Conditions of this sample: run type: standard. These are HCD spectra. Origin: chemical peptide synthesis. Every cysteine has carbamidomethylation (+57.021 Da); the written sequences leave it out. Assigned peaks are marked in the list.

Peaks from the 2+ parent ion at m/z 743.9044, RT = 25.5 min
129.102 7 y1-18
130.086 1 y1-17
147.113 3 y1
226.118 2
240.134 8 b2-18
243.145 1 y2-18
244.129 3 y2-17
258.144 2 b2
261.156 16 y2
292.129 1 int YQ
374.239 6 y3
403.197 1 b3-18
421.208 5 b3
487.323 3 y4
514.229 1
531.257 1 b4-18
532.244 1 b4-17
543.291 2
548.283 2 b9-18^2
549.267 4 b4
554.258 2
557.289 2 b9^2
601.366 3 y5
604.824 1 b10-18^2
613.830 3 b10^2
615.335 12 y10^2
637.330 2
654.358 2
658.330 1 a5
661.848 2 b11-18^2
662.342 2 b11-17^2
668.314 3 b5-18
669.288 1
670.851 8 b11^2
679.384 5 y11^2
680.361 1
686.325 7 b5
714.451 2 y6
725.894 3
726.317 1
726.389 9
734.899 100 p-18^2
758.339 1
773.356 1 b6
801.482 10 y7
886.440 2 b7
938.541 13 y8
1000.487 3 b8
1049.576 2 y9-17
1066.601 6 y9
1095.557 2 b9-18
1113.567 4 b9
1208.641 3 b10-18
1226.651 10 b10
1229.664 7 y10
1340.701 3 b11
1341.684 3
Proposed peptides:
#1 EKYQHSLNLLNK - confident
Formula: C66H107N19O20
Monoisotopic mass: 1485.7940 Da
Intensity explained: 90%
Cleavages seen: 11 of 11
Neutral mass: 1485.794 Da
Order not shown by the fragments: none